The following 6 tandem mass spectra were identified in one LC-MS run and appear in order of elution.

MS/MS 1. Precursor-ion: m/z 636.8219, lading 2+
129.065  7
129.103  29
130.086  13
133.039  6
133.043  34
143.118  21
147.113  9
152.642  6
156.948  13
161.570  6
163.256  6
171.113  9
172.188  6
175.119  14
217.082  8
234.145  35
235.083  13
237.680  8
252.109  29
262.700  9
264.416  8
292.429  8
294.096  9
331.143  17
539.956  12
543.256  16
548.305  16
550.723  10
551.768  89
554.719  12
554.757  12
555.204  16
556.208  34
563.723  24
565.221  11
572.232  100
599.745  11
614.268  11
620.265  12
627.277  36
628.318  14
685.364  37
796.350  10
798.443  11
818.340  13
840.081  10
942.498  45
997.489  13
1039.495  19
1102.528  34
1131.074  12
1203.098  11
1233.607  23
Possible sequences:
1. GLC[Carbamidomethyl]GSIHSQVSK: 99%
Labelled peaks: 147.113 y(1) | 234.145 y(2) | 548.305 y(5) | 685.364 y(6) | 798.443 y(7) | 942.498 y(9) | 1102.528 y(10) | 551.768 y(10)^2 | 171.113 b(2) | 331.143 b(3) | 1039.495 b(10) | 129.103 y(1)-18 | 130.086 y(1)-17 | 543.256 y(10)-17^2 | 554.757 b(11)-18^2 | 143.118 a(2) | 133.043 imm C(cam)

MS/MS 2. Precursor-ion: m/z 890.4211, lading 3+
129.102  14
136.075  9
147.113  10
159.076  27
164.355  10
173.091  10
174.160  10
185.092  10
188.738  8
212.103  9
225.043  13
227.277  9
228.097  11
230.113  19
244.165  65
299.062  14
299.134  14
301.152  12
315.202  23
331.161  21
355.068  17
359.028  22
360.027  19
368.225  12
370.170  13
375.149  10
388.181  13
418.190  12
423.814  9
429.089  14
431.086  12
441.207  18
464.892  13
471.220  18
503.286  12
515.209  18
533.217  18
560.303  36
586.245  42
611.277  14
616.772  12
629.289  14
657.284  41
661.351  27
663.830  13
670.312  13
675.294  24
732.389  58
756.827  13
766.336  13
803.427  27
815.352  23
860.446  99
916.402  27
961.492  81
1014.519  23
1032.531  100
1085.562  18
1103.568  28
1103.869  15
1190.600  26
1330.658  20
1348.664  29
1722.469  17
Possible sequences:
1. SAATSDAAGTTSGTAAGTSAATGAATGTSAPK: 99%
Labelled peaks: 147.113 y(1) | 244.165 y(2) | 315.202 y(3) | 503.286 y(5) | 560.303 y(6) | 661.351 y(7) | 732.389 y(8) | 803.427 y(9) | 860.446 y(10) | 961.492 y(11) | 1032.531 y(12) | 1103.568 y(13) | 1190.600 y(14) | 1348.664 y(16) | 159.076 b(2) | 230.113 b(3) | 331.161 b(4) | 418.190 b(5) | 533.217 b(6) | 675.294 b(8) | 129.102 y(1)-18 | 1014.519 y(12)-18 | 1085.562 y(13)-18 | 1330.658 y(16)-18 | 212.103 b(3)-18 | 515.209 b(6)-18 | 586.245 b(7)-18 | 657.284 b(8)-18 | 815.352 b(10)-18 | 916.402 b(11)-18 | 173.091 internal AT | 301.152 internal AAGT | 375.149 internal ATSD

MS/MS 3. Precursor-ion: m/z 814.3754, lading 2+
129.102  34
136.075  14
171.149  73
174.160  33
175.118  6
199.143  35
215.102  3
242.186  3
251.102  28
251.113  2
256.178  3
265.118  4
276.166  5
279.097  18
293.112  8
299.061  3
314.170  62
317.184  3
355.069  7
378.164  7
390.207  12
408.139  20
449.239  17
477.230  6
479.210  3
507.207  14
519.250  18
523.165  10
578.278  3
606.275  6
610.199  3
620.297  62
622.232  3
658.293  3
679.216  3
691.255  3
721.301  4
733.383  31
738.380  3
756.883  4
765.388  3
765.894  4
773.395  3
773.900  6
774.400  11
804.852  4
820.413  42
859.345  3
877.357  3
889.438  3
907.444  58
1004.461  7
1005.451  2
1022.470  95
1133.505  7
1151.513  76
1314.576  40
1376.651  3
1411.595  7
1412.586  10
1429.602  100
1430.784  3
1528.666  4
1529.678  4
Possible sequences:
1. VVDYEDSSITENTR: 99%
Labelled peaks: 175.118 y(1) | 276.166 y(2) | 390.207 y(3) | 519.250 y(4) | 620.297 y(5) | 733.383 y(6) | 820.413 y(7) | 907.444 y(8) | 1022.470 y(9) | 1151.513 y(10) | 1314.576 y(11) | 1429.602 y(12) | 1528.666 y(13) | 199.143 b(2) | 314.170 b(3) | 477.230 b(4) | 606.275 b(5) | 721.301 b(6) | 889.438 y(8)-18 | 1004.461 y(9)-18 | 1005.451 y(9)-17 | 1133.505 y(10)-18 | 1411.595 y(12)-18 | 1412.586 y(12)-17 | 877.357 b(8)-18 | 171.149 a(2) | 449.239 a(4) | 578.278 a(5) | 215.102 internal VD | 251.102 internal DY-28 | 265.118 internal YE-28 | 279.097 internal DY | 293.112 internal YE | 378.164 internal VDY | 408.139 internal DYE | 507.207 internal VDYE | 523.165 internal DYED | 136.075 imm Y | 1529.678 y(13) M+1

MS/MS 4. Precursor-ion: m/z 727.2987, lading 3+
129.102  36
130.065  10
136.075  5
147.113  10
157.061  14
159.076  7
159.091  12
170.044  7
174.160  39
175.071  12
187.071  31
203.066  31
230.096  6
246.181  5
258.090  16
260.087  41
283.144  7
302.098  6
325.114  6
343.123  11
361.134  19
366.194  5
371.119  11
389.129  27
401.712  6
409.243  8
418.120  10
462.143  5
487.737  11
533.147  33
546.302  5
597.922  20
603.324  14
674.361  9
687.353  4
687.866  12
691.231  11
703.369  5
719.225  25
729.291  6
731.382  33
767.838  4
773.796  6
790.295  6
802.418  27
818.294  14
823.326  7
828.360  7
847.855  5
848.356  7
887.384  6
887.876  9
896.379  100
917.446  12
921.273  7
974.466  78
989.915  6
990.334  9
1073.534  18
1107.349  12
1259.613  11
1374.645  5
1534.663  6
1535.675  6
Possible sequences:
1. SDGEPC[Carbamidomethyl]C[Carbamidomethyl]DWVGDAGAGHYVK: 99%
Labelled peaks: 147.113 y(1) | 246.181 y(2) | 409.243 y(3) | 546.302 y(4) | 603.324 y(5) | 674.361 y(6) | 731.382 y(7) | 366.194 y(7)^2 | 802.418 y(8) | 401.712 y(8)^2 | 917.446 y(9) | 974.466 y(10) | 487.737 y(10)^2 | 1073.534 y(11) | 1259.613 y(12) | 1374.645 y(13) | 1534.663 y(14) | 767.838 y(14)^2 | 847.855 y(15)^2 | 896.379 y(16)^2 | 203.066 b(2) | 260.087 b(3) | 389.129 b(4) | 921.273 b(8) | 1107.349 b(9) | 129.102 y(1)-18 | 371.119 b(4)-18 | 175.071 a(2) | 361.134 a(4) | 159.076 internal GE-28 | 187.071 internal GE | 230.096 internal PC[Carbamidomethyl]-28 | 258.090 internal PC[Carbamidomethyl] | 302.098 internal DGE | 418.120 internal PC[Carbamidomethyl]C[Carbamidomethyl] | 462.143 internal C[Carbamidomethyl]DW | 533.147 internal PC[Carbamidomethyl]C[Carbamidomethyl]D | 719.225 internal PC[Carbamidomethyl]C[Carbamidomethyl]DW | 818.294 internal PC[Carbamidomethyl]C[Carbamidomethyl]DWV | 136.075 imm Y | 159.091 imm W | 848.356 y(15)^2 M+1 | 1535.675 y(14) M+1

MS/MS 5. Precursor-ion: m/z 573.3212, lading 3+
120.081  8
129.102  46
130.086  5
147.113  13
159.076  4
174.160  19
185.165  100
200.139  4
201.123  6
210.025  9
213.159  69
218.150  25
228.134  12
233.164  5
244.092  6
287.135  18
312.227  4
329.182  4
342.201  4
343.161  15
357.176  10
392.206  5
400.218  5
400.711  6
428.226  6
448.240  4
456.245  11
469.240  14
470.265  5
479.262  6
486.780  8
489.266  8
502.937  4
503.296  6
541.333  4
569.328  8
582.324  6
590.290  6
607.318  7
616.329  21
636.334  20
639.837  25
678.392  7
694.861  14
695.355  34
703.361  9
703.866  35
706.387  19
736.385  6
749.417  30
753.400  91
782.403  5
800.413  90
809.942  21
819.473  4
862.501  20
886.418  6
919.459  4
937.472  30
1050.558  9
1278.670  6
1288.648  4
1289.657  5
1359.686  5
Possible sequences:
1. VLVQDLLHPSPATEAK: 99%
Labelled peaks: 147.113 y(1) | 218.150 y(2) | 448.240 y(4) | 616.329 y(6) | 703.361 y(7) | 800.413 y(8) | 400.711 y(8)^2 | 937.472 y(9) | 469.240 y(9)^2 | 1050.558 y(10) | 582.324 y(11)^2 | 1278.670 y(12) | 639.837 y(12)^2 | 703.866 y(13)^2 | 753.400 y(14)^2 | 809.942 y(15)^2 | 213.159 b(2) | 312.227 b(3) | 129.102 y(1)-18 | 130.086 y(1)-17 | 200.139 y(2)-18 | 201.123 y(2)-17 | 329.182 y(3)-18 | 782.403 y(8)-18 | 919.459 y(9)-18 | 694.861 y(13)-18^2 | 695.355 y(13)-17^2 | 185.165 a(2) | 228.134 internal VQ | 244.092 internal QD | 342.201 internal DLL | 343.161 internal VQD | 357.176 internal QDL | 456.245 internal LVQD | 479.262 internal DLLH

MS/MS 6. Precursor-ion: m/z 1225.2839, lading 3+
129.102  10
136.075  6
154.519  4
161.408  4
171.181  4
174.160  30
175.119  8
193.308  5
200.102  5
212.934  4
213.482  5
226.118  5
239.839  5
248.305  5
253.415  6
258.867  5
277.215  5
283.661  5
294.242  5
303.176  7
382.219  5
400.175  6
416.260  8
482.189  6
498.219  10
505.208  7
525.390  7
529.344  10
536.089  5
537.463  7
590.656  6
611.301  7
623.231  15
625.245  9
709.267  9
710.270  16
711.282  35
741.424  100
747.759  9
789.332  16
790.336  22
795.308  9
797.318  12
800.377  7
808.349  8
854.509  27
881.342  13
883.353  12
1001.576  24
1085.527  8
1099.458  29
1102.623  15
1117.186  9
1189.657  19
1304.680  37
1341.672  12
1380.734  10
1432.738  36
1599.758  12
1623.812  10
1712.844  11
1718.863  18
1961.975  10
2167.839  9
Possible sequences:
1. EEGISLISLFDHEEIGSVSAQGADSTFLPDIIQR: 90%
Labelled peaks: 175.119 y(1) | 303.176 y(2) | 416.260 y(3) | 529.344 y(4) | 741.424 y(6) | 854.509 y(7) | 1001.576 y(8) | 1102.623 y(9) | 1189.657 y(10) | 1304.680 y(11) | 1432.738 y(13) | 1718.863 y(16) | 1961.975 y(19) | 1341.672 b(12) | 1599.758 b(14) | 800.377 b(14)^2 | 1712.844 b(15) | 498.219 b(5)-18 | 611.301 b(6)-18 | 200.102 internal AQ

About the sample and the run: The biological source of the sample is Candida albicans. Proteomic identification of proteins carried by extracellular vesicles isolated from 48-h biofilms of Candida albicans, used to study the vesicles' roles in caspofungin tolerance, biofilm detachment and proteolytic activity. The deposited run covers vesicles from strain SC5314. Biofilm EVs (20 µg protein) lysed in SDS with sonication, TCA precipitated, SP3 bead cleanup, DTT/IAA, Trypsin/Lys-C digestion; nanoLC (PepMap C18) coupled to Q Exactive, data-dependent MS/MS, Mascot search against Swiss-Prot Fungi. Sample conditions: strain: SC5314; material: biofilm-derived extracellular vesicles; medium: RPMI 1640 with HEPES; time: 48 h biofilm growth. Proteolytic enzyme: trypsin. Instrument | Q Exactive HF.